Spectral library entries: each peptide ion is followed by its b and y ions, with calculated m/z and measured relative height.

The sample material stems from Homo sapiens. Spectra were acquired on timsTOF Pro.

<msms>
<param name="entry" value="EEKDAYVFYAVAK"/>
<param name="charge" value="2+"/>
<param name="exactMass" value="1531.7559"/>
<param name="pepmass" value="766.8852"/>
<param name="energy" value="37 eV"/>
<mzs>317.218 388.255 502.214 551.319 573.251 698.387 736.315 797.456 835.383 960.519 1031.556 1145.515 1146.583 1216.552</mzs>
<intensities>70 28 71 100 76 79 69 94 64 80 29 49 85 75</intensities>
<assignment>"y3" "y4" "b4" "y5" "b5" "y6" "b6" "y7" "b7" "y8" "y9" "b9" "y10" "b10"</assignment>
</msms>

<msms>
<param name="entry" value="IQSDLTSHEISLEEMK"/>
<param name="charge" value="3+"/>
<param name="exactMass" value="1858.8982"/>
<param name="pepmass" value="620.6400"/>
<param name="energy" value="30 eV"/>
<mzs>649.323 736.355 809.885 849.439 857.404 873.914 1202.572 1211.590 1303.620</mzs>
<intensities>41 35 7 89 49 100 20 22 88</intensities>
<assignment>"y5" "y6" "y14²⁺" "y7" "b15²⁺" "y15²⁺" "y10" "b11" "y11"</assignment>
</msms>

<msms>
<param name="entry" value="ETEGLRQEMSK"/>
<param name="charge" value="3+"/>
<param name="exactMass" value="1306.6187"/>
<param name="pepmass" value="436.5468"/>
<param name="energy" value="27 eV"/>
<mzs>234.145 365.185 472.228 474.750 539.271 589.795 686.347 778.388 814.405 948.493</mzs>
<intensities>74 65 80 80 72 100 85 78 8 37</intensities>
<assignment>"y2" "y3" "b8²⁺" "y8²⁺" "y9²⁺" "y10²⁺" "b6" "y6" "b7" "y8"</assignment>
</msms>

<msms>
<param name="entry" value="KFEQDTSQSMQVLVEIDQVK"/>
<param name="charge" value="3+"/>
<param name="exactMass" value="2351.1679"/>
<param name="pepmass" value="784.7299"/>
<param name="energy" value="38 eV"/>
<mzs>203.110 375.177 405.213 489.267 526.238 533.272 591.758 602.351 648.299 655.788 705.322 731.393 802.422 811.398 830.462 836.378 932.461 943.546 964.437 1042.614 1051.469 1170.673 1182.510 1310.568 1388.745 1409.637</mzs>
<intensities>100 37 34 67 6 73 23 46 75 82 61 82 57 57 65 51 14 47 42 43 31 33 40 12 28 15</intensities>
<assignment>"b3²⁺" "b6²⁺" "b3" "y4" "b9²⁺" "b4" "b10²⁺" "y5" "b5" "b11²⁺" "b12²⁺" "y6" "y14²⁺" "b14²⁺" "y7" "b7" "b16²⁺" "y8" "b8" "y9" "b9" "y10" "b10" "b11" "y12" "b12"</assignment>
</msms>

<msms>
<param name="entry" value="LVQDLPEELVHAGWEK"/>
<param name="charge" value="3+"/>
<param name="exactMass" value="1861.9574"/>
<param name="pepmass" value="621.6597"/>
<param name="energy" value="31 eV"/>
<mzs>413.714 462.235 534.777 590.293 599.299 647.825 704.367 727.352 761.880 825.910 826.421 875.444 939.505 1068.547 1197.590 1294.643</mzs>
<intensities>54 39 100 49 54 65 60 42 63 34 34 33 27 21 15 23</intensities>
<assignment>"y7²⁺" "y3" "y9²⁺" "y5" "y10²⁺" "y11²⁺" "y12²⁺" "y6" "y13²⁺" "y14²⁺" "y7" "y15²⁺" "y8" "y9" "y10" "y11"</assignment>
</msms>

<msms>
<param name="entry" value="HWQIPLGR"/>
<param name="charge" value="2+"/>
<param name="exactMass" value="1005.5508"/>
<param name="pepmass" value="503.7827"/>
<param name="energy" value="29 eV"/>
<mzs>232.140 324.146 345.224 442.277 452.204 555.361 565.288 683.420 869.499</mzs>
<intensities>26 17 18 12 18 10 23 100 90</intensities>
<assignment>"y2" "b2" "y3" "y4" "b3" "y5" "b4" "y6" "y7"</assignment>
</msms>

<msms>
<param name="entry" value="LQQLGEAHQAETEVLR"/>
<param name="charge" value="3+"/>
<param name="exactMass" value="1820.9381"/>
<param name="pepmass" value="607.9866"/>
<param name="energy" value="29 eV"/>
<mzs>242.150 370.208 387.271 439.230 483.293 516.314 541.783 577.302 603.299 617.362 670.334 726.876 740.394 746.404 790.905 817.441 854.934 945.500 1082.559 1153.596 1282.639 1339.660</mzs>
<intensities>22 12 17 21 17 36 5 28 18 27 100 38 17 24 7 28 16 33 14 12 11 20</intensities>
<assignment>"b2" "b3" "y3" "b8²⁺" "b4" "y4" "y9²⁺" "y10²⁺" "b11²⁺" "y5" "y12²⁺" "y13²⁺" "b7" "y6" "y14²⁺" "y7" "y15²⁺" "y8" "y9" "y10" "y11" "y12"</assignment>
</msms>

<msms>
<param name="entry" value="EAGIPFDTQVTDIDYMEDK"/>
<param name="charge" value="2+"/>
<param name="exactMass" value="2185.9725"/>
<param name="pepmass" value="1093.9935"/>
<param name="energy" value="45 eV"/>
<mzs>371.193 391.182 468.245 522.223 615.314 685.286 730.341 800.313 913.397 959.447 1028.424 1058.515 1129.472 1159.563 1228.540 1356.599</mzs>
<intensities>85 94 58 100 97 74 100 50 78 52 46 61 49 55 60 46</intensities>
<assignment>"b4" "y3" "b5" "y4" "b6" "y5" "b7" "y6" "y7" "b9" "y8" "b10" "y9" "b11" "y10" "y11"</assignment>
</msms>

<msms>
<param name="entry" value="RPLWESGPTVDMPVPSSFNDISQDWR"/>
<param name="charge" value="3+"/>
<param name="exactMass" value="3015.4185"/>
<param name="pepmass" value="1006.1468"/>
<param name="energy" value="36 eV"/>
<mzs>361.198 476.225 512.764 562.298 590.773 619.812 685.332 691.316 726.331 733.858 769.399 783.393 824.392 826.421 918.951 919.427 1033.470 1123.589 1124.521 1163.562 1180.538 1238.616 1354.602 1369.657 1451.655 1565.778</mzs>
<intensities>42 47 67 100 32 58 64 88 51 81 30 74 54 87 18 28 33 56 59 56 60 37 48 32 47 34</intensities>
<assignment>"y2" "y3" "b9²⁺" "b10²⁺" "y9²⁺" "b11²⁺" "b12²⁺" "y5" "y12²⁺" "b13²⁺" "b6" "b14²⁺" "y14²⁺" "b7" "b17²⁺" "y7" "y8" "b10" "y20²⁺" "b21²⁺" "y9" "b11" "y11" "b12" "y12" "b14"</assignment>
</msms>

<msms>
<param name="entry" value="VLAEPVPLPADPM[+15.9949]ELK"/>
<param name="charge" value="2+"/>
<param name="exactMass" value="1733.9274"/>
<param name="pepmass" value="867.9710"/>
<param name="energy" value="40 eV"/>
<mzs>284.197 413.239 510.292 609.361 633.328 819.497 916.444 1029.529 1126.581 1225.650 1322.702</mzs>
<intensities>33 44 25 51 53 27 100 39 33 46 33</intensities>
<assignment>"b3" "b4" "b5" "b6" "y5" "b8" "y8" "y9" "y10" "y11" "y12"</assignment>
</msms>

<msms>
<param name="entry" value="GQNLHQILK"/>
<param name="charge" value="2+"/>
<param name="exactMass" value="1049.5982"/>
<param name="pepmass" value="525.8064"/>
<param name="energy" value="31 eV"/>
<mzs>300.130 413.214 550.273 638.398 678.332 751.482 791.416 865.525 904.500</mzs>
<intensities>75 85 59 94 51 42 100 67 24</intensities>
<assignment>"b3" "b4" "b5" "y5" "b6" "y6" "b7" "y7" "b8"</assignment>
</msms>

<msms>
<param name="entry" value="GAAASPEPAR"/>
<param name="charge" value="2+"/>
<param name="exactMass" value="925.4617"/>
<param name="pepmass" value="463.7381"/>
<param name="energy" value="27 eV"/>
<mzs>343.209 472.251 569.304 656.336 727.373 798.410</mzs>
<intensities>57 40 100 54 31 48</intensities>
<assignment>"y3" "y4" "y5" "y6" "y7" "y8"</assignment>
</msms>

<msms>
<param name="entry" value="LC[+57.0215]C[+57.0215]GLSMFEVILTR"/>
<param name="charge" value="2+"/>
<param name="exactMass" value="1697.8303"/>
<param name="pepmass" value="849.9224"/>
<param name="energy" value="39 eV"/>
<mzs>274.122 389.251 491.174 502.335 604.258 730.446 877.514 1008.555 1095.587 1098.442 1208.671 1265.692 1425.723</mzs>
<intensities>98 29 35 100 44 54 33 61 50 22 29 28 36</intensities>
<assignment>"b2" "y3" "b4" "y4" "b5" "y6" "y7" "y8" "y9" "b9" "y10" "y11" "y12"</assignment>
</msms>

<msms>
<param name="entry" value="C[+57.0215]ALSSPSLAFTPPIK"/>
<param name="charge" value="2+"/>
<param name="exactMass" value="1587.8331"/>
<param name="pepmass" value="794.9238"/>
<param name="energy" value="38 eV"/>
<mzs>232.075 345.159 357.250 432.191 454.302 519.223 555.350 616.276 1070.625 1157.656 1244.688</mzs>
<intensities>44 99 100 60 89 100 76 65 38 19 59</intensities>
<assignment>"b2" "b3" "y3" "b4" "y4" "b5" "y5" "b6" "y10" "y11" "y12"</assignment>
</msms>